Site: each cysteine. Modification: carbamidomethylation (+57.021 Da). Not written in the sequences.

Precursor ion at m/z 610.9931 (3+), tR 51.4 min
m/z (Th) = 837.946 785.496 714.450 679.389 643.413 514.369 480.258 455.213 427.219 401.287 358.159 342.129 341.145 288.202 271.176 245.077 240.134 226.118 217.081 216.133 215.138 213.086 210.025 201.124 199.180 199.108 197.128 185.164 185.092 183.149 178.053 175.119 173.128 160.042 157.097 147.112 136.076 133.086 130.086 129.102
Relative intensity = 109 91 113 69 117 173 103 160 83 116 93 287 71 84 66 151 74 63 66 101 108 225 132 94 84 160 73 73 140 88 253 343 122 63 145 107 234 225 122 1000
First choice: GVTTDRVGMEAAEILLR
How sure: 0.99
Chemical formula: C77H135N23O26S
Precursor error: -5.2 ppm
Share of listed intensity explained: 45%
Bond coverage: 8 of 16
Precursor neutral mass: 1829.957 Da
Stretches of unproven order: G1-V2, T3-D5, R6-A11
Explained peaks: a2 129.102, b2 157.097, internal VT-CO 173.128, y1 175.119, internal VT 201.124, internal TD 217.081, b3-H2O 240.134, y2-NH3 271.176, y2 288.202, y3 401.287, y4 514.369, y5 643.413, y12^2+ 679.389, y6 714.450, y15^2+ 837.946

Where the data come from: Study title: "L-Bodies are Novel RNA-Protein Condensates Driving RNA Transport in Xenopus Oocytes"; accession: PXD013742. The sample material stems from Xenopus laevis. Sample details: material: oocyte lysate, cross-linked, size-exclusion void-volume fractions; time: stage II oocyte. For digestion, trypsin was used. Spectrometer: Q Exactive.